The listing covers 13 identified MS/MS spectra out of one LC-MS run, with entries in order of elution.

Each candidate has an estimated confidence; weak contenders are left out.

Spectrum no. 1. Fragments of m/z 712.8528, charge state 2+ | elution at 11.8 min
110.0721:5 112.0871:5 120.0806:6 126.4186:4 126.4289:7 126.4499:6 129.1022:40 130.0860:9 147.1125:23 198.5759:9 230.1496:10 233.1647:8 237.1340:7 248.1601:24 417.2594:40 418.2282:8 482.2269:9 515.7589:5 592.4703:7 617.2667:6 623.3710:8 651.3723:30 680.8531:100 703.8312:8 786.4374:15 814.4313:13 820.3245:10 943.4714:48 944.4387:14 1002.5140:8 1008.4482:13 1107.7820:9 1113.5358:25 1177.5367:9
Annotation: {"110.0721": "imm H", "112.0871": "imm R-NH3", "120.0806": "imm F", "129.1022": "y1-H2O", "130.0860": "y1-NH3", "147.1125": "y1", "230.1496": "y2-H2O", "233.1647": "a2", "248.1601": "y2", "417.2594": "b3", "418.2282": "y4-CH4SO", "482.2269": "y4", "515.7589": "b8²⁺", "651.3723": "b5", "680.8531": "precursor-CH4SO²⁺", "786.4374": "a6", "814.4313": "b6", "943.4714": "b7", "1008.4482": "y8", "1177.5367": "b9"}
Sequences that fit:
- FLRPHYESM(ox)TK - 0.99
Monoisotopic mass: 1423.6918 Da | Precursor mass error: -0.5 ppm | Matched intensity: 77% | Backbone bonds with an ion: 7 of 10 | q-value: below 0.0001

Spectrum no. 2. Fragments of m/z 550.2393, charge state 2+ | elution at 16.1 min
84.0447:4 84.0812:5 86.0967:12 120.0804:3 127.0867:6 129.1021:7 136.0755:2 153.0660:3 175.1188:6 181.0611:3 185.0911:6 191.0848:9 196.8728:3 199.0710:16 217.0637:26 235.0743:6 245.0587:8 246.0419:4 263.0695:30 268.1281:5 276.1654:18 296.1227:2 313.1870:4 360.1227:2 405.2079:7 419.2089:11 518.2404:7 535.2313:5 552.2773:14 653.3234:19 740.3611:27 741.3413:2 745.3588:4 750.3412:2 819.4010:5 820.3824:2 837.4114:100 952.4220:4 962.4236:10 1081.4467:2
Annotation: {"84.0447": "imm E-H2O", "120.0804": "imm F", "175.1188": "y1", "185.0911": "int PS", "199.0710": "b2-CH4SO", "235.0743": "a2", "245.0587": "b2-H2O", "263.0695": "b2", "268.1281": "y4-NH3²⁺", "276.1654": "y2", "296.1227": "b3-CH4SO", "360.1227": "b3", "405.2079": "y3", "419.2089": "y7²⁺", "518.2404": "precursor-CH4SO²⁺", "552.2773": "y4", "653.3234": "y5", "740.3611": "y6", "819.4010": "y7-H2O", "820.3824": "y7-NH3", "837.4114": "y7"}
Sequences that fit:
- M(ox)DPSTFETR - 0.99
Monoisotopic mass: 1098.4652 Da | Precursor mass error: -1.0 ppm | Matched intensity: 73% | Backbone bonds with an ion: 7 of 8 | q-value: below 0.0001

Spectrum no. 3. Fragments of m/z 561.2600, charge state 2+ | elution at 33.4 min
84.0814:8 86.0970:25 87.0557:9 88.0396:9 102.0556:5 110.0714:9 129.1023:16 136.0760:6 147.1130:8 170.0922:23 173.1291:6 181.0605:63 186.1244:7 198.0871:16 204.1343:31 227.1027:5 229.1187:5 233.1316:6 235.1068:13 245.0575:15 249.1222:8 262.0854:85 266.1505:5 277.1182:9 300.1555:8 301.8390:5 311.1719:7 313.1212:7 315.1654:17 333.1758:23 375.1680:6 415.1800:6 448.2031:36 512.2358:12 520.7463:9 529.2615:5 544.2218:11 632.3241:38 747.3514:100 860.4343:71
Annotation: {"84.0814": "imm K-NH3", "86.0970": "imm L/I", "87.0557": "a1", "88.0396": "imm D", "102.0556": "imm E", "129.1023": "y1-H2O", "147.1130": "y1", "186.1244": "y2-H2O", "198.0871": "b2-CH4SO", "204.1343": "y2", "229.1187": "int ID", "245.0575": "b2-NH3", "262.0854": "b2", "300.1555": "int IDA", "311.1719": "b3-CH4SO", "315.1654": "y3-H2O", "333.1758": "y3", "375.1680": "b3", "415.1800": "int DAID", "448.2031": "y4", "529.2615": "precursor-CH4SO²⁺", "632.3241": "y6", "747.3514": "y7", "860.4343": "y8"}
Sequences that fit:
- NM(ox)IDAIDEGK - 0.99
Monoisotopic mass: 1120.5070 Da | Precursor mass error: -1.4 ppm | Matched intensity: 74% | Backbone bonds with an ion: 7 of 9 | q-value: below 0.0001

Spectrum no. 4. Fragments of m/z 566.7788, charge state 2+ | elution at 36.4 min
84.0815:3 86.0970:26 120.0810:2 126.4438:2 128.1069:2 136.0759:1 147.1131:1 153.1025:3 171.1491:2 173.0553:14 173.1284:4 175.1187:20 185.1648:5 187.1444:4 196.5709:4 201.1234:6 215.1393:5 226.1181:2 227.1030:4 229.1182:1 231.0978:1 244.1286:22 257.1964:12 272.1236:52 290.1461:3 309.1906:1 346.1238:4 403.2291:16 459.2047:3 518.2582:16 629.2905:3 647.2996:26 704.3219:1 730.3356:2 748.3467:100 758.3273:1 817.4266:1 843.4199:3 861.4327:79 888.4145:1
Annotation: {"86.0970": "imm L/I", "173.0553": "b2", "175.1187": "y1", "187.1444": "int IT-CO", "201.1234": "int DI-CO", "215.1393": "int IT", "229.1182": "int DI", "231.0978": "int TE", "244.1286": "a3", "272.1236": "b3", "290.1461": "y2", "346.1238": "int TED", "403.2291": "y3", "518.2582": "y4", "629.2905": "y5-H2O", "647.2996": "y5", "748.3467": "y6", "843.4199": "b8", "861.4327": "y7"}
Sequences that fit:
- DGVITEDIDR - 0.99
Monoisotopic mass: 1131.5408 Da | Precursor mass error: +2.0 ppm | Matched intensity: 87% | Backbone bonds with an ion: 8 of 9 | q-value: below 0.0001

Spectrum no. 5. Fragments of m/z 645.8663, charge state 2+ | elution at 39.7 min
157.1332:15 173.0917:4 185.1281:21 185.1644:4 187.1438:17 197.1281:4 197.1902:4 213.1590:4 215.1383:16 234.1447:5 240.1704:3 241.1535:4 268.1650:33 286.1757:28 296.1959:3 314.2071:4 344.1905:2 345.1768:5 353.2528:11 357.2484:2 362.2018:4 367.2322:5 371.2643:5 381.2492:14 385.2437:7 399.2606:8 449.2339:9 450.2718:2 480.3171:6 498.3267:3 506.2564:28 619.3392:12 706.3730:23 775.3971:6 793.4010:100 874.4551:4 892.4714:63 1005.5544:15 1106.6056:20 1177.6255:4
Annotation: {"157.1332": "a2", "173.0917": "int AT", "185.1281": "b2", "185.1644": "int LV-CO", "187.1438": "int TL-CO", "197.1281": "int TL-H2O", "213.1590": "int LV", "215.1383": "int TL", "234.1447": "y2", "268.1650": "b3-H2O", "286.1757": "b3", "296.1959": "int TLV-H2O", "314.2071": "int TLV", "344.1905": "y3-H2O", "345.1768": "y3-NH3", "362.2018": "y3", "371.2643": "a4", "381.2492": "b4-H2O", "385.2437": "int ATLV", "399.2606": "b4", "449.2339": "y4", "480.3171": "b5-H2O", "498.3267": "b5", "506.2564": "y5", "619.3392": "y6", "706.3730": "y7", "775.3971": "y8-H2O", "793.4010": "y8", "874.4551": "y9-H2O", "892.4714": "y9", "1005.5544": "y10", "1106.6056": "y11"}
Sequences that fit:
- LATLVSSIGSQSK - 0.99
Monoisotopic mass: 1289.7191 Da | Precursor mass error: -0.8 ppm | Matched intensity: 94% | Backbone bonds with an ion: 10 of 12 | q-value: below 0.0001

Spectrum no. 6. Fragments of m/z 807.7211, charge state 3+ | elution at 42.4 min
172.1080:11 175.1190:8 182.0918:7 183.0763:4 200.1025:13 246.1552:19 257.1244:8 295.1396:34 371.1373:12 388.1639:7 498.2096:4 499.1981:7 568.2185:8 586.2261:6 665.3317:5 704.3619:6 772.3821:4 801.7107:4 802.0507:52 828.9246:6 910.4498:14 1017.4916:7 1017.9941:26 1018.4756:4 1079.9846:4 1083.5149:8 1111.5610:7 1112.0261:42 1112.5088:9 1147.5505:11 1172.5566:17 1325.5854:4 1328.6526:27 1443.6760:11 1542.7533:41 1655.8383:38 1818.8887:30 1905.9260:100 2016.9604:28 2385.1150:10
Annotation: {"172.1080": "a2", "175.1190": "y1", "182.0918": "b2-H2O", "183.0763": "b2-NH3", "200.1025": "b2", "246.1552": "y2", "257.1244": "b3", "371.1373": "b4-NH3", "388.1639": "b4", "498.2096": "b5-H2O", "499.1981": "b5-NH3", "586.2261": "b6-NH3", "704.3619": "y6", "801.7107": "precursor-H2O³⁺", "802.0507": "precursor-NH3³⁺", "1017.4916": "y18²⁺", "1018.4756": "y9", "1079.9846": "b20-NH3²⁺", "1172.5566": "y11", "1328.6526": "y12", "1443.6760": "y13", "1542.7533": "y14", "1655.8383": "y15", "1818.8887": "y16", "1905.9260": "y17", "2016.9604": "y18-NH3"}
Sequences that fit:
- QAGMQSYIVDRPGNAELSEEAR - 0.99
Monoisotopic mass: 2420.1390 Da | Precursor mass error: +1.0 ppm | Matched intensity: 72% | Backbone bonds with an ion: 14 of 21 | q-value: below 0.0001

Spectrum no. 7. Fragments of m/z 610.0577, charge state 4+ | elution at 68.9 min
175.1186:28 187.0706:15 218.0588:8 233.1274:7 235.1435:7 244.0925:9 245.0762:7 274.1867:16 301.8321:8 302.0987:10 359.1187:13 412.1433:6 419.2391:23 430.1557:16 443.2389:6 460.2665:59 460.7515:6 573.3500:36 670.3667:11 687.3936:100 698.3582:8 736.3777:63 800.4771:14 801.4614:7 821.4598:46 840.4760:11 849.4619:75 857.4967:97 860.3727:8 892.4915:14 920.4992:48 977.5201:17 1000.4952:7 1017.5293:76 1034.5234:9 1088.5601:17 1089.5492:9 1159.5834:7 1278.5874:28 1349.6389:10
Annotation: {"175.1186": "y1", "187.0706": "int GE", "218.0588": "int C(cam)G", "235.1435": "a2", "244.0925": "int GGE", "245.0762": "int ED", "274.1867": "y2", "302.0987": "int GED", "359.1187": "int GGED", "419.2391": "b3", "443.2389": "y3-NH3", "460.2665": "y3", "460.7515": "b8²⁺", "573.3500": "y4", "670.3667": "y5-NH3", "687.3936": "y5", "736.3777": "b6", "800.4771": "y6", "821.4598": "a7", "840.4760": "y7-NH3", "849.4619": "b7", "857.4967": "y7", "920.4992": "b8", "977.5201": "b9", "1000.4952": "y8-NH3", "1017.5293": "y8", "1088.5601": "y9", "1349.6389": "b13"}
Sequences that fit:
- VYRPYGLAGGEDAAC(cam)GLNLWVR - 0.99
Monoisotopic mass: 2436.2008 Da | Precursor mass error: +0.3 ppm | Matched intensity: 87% | Backbone bonds with an ion: 14 of 21 | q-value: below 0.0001

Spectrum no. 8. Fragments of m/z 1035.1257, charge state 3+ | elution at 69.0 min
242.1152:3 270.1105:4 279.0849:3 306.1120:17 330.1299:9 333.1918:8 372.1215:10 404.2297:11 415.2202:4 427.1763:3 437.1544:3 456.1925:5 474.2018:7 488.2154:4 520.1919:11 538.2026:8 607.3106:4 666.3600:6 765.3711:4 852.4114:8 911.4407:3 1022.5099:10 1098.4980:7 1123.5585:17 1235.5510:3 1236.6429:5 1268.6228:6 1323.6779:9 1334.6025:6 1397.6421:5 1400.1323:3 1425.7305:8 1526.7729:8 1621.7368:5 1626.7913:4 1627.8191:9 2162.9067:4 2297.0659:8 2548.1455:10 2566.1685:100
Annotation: {"242.1152": "b3-CH4SO", "270.1105": "int PGD", "279.0849": "int M(ox)M", "306.1120": "b3", "333.1918": "y2", "404.2297": "y3", "437.1544": "b4", "474.2018": "b5-CH4SO", "488.2154": "int PGDFA", "520.1919": "b5-H2O", "538.2026": "b5", "666.3600": "y5", "1098.4980": "y9", "1268.6228": "y11", "1397.6421": "y12", "1621.7368": "y14", "2297.0659": "y20", "2548.1455": "y23-H2O", "2566.1685": "y23"}
Sequences that fit:
- TGM(ox)MTPGDFASLQESHEGLSTEDYVAWK - 0.90
Monoisotopic mass: 3102.3587 Da | Precursor mass error: -1.1 ppm | Matched intensity: 62% | Backbone bonds with an ion: 11 of 27 | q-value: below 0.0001

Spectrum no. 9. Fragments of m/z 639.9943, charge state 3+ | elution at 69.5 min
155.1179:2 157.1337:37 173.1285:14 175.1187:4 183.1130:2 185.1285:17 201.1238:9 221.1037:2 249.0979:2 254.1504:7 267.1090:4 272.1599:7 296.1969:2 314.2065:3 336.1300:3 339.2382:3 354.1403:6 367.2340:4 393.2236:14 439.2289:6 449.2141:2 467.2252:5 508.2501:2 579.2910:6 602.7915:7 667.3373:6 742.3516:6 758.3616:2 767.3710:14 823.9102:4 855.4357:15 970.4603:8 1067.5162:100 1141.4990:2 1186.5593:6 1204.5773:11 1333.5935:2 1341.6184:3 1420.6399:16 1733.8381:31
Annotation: {"157.1337": "a2", "173.1285": "int LS-CO", "175.1187": "y1", "183.1130": "int LS-H2O", "185.1285": "b2", "201.1238": "int LS", "249.0979": "int EH-H2O", "254.1504": "b3-H2O", "267.1090": "int EH", "272.1599": "b3", "296.1969": "int LSI-H2O", "314.2065": "int LSI", "336.1300": "int SEH-H2O", "354.1403": "int SEH", "367.2340": "b4-H2O", "393.2236": "y3", "467.2252": "int LSEH", "508.2501": "y4", "579.2910": "y5", "602.7915": "y10²⁺", "742.3516": "y6", "758.3616": "y13-H2O²⁺", "767.3710": "y13²⁺", "823.9102": "y14²⁺", "855.4357": "y7", "970.4603": "y8", "1067.5162": "y9", "1186.5593": "y10-H2O", "1204.5773": "y10", "1420.6399": "y12", "1733.8381": "y15"}
Sequences that fit:
- ALSILSEHPDLYADFAR - 0.99
Monoisotopic mass: 1916.9632 Da | Precursor mass error: -1.1 ppm | Matched intensity: 93% | Backbone bonds with an ion: 13 of 16 | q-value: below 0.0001

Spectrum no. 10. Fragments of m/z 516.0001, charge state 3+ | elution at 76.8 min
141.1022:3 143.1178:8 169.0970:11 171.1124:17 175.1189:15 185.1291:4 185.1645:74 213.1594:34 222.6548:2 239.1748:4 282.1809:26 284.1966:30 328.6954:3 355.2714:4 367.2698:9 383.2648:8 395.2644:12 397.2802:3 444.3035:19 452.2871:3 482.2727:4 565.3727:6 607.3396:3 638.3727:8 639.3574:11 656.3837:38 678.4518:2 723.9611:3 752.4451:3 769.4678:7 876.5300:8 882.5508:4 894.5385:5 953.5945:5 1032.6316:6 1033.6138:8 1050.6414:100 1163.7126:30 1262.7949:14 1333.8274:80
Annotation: {"141.1022": "int PA-CO", "143.1178": "int AV-CO", "169.0970": "int PA", "171.1124": "int AV", "175.1189": "y1", "185.1291": "int IA", "185.1645": "a2", "213.1594": "b2", "222.6548": "y3²⁺", "282.1809": "int LPA", "284.1966": "b3", "328.6954": "y5²⁺", "355.2714": "a4", "383.2648": "b4", "395.2644": "int LPAL", "397.2802": "int IAVL", "444.3035": "y3", "482.2727": "int PDIR", "638.3727": "y5-H2O", "639.3574": "y5-NH3", "656.3837": "y5", "723.9611": "y13²⁺", "752.4451": "y6-NH3", "769.4678": "y6", "882.5508": "y7", "953.5945": "y8", "1032.6316": "y9-H2O", "1033.6138": "y9-NH3", "1050.6414": "y9", "1262.7949": "y11", "1333.8274": "y12"}
Sequences that fit:
- VIAVLPALIPDIRR - 0.99
Monoisotopic mass: 1544.9766 Da | Precursor mass error: +1.2 ppm | Matched intensity: 89% | Backbone bonds with an ion: 11 of 13 | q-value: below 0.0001

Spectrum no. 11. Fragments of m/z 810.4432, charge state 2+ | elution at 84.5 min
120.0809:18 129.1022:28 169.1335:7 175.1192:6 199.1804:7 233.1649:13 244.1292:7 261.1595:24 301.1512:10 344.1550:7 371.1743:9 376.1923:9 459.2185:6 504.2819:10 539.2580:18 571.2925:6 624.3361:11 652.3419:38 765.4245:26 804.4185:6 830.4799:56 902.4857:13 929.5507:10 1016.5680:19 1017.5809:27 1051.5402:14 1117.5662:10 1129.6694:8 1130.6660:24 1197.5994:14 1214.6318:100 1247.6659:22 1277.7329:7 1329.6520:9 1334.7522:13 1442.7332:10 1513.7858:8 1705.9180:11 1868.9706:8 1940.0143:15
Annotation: {"120.0809": "imm F", "129.1022": "y1-H2O", "344.1550": "b4", "830.4799": "y7", "929.5507": "y8", "1016.5680": "y9", "1129.6694": "y10"}
Sequences that fit:
- SAQGFLSVPLC(cam)SLIK - 0.90
Monoisotopic mass: 1618.8753 Da | Precursor mass error: -2.1 ppm | Matched intensity: 22% | Backbone bonds with an ion: 5 of 14 | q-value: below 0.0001

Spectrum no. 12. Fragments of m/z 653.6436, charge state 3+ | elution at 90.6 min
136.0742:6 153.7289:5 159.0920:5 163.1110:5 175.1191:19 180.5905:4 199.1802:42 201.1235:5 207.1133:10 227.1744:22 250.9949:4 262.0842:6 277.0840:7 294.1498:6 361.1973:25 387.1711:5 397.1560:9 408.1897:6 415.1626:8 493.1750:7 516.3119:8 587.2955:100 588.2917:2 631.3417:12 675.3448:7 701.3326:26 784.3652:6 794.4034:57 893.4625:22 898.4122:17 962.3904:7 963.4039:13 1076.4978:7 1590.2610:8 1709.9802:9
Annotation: {"159.0920": "imm W", "175.1191": "y1", "199.1802": "a2", "201.1235": "int LS", "227.1744": "b2", "262.0842": "int NM(ox)", "277.0840": "int EM(ox)", "294.1498": "y4²⁺", "361.1973": "y2", "587.2955": "y4", "701.3326": "y5", "898.4122": "y7-CH4SO"}
Sequences that fit:
- LLSFEM(ox)FLNM(ox)NPEWR - 0.90
Monoisotopic mass: 1957.9066 Da | Precursor mass error: +1.2 ppm | Matched intensity: 55% | Backbone bonds with an ion: 5 of 14 | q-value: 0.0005

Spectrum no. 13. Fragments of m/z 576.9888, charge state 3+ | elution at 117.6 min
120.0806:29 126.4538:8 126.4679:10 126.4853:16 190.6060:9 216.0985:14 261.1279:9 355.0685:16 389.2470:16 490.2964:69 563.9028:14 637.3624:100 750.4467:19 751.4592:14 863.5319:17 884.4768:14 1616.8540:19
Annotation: {"120.0806": "imm F", "216.0985": "int TN", "389.2470": "y3", "490.2964": "y4", "637.3624": "y5", "750.4467": "y6", "863.5319": "y7"}
Sequences that fit:
- (ac)-ATNTEPPLLLFTTLR - 0.90
Monoisotopic mass: 1727.9458 Da | Precursor mass error: -0.7 ppm | Matched intensity: 67% | Backbone bonds with an ion: 5 of 14 | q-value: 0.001

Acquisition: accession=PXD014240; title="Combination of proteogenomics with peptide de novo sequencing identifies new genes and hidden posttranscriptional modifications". The specimen is from Sordaria macrospora. Experimental condition: strain: R19027 (wild type); genotype: wild type; genome: PRJNA391581; material: mycelium; time: 7 days; medium: BMM liquid medium; method: trypsin digestion, pH 8. Enzymatic digestion was performed using trypsin.